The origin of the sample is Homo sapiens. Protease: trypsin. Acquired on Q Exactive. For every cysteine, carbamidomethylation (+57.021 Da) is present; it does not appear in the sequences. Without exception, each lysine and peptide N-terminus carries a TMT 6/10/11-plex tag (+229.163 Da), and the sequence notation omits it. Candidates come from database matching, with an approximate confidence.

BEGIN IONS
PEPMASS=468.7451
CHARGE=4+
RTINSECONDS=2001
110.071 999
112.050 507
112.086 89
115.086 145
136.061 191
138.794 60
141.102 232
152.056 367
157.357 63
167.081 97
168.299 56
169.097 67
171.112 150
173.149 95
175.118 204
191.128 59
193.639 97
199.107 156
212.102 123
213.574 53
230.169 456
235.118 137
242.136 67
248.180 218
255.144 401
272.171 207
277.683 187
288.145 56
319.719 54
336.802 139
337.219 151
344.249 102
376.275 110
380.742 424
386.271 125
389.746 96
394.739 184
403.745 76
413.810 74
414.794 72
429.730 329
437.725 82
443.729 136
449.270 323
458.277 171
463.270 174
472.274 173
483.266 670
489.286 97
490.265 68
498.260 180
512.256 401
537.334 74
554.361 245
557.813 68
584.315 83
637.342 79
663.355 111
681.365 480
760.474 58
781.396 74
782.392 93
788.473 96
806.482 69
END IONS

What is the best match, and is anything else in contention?
RVS(+79.97)PHHPAPTPNPR
Est. probability: 99%

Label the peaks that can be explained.
* 110.071 = H immonium
* 112.086 = R-NH3 immonium
* 141.102 = internal PA-CO
* 169.097 = internal PA
* 171.112 = internal PT-CO
* 175.118 = y1
* 193.639 = b1²⁺
* 199.107 = internal PT
* 212.102 = internal PN
* 230.169 = tag ion
* 235.118 = internal PH
* 242.136 = y4²⁺
* 255.144 = y2-NH3
* 272.171 = y2
* 277.683 = b3-H3PO4²⁺
* 386.271 = b1
* 394.739 = b5-H3PO4²⁺
* 443.729 = b5²⁺
* 463.270 = b6-H3PO4²⁺
* 483.266 = y4
* 512.256 = b6²⁺
* 554.361 = b3-H3PO4
* 584.315 = y5
* 663.355 = y6-H2O
* 681.365 = y6
* 788.473 = b5-H3PO4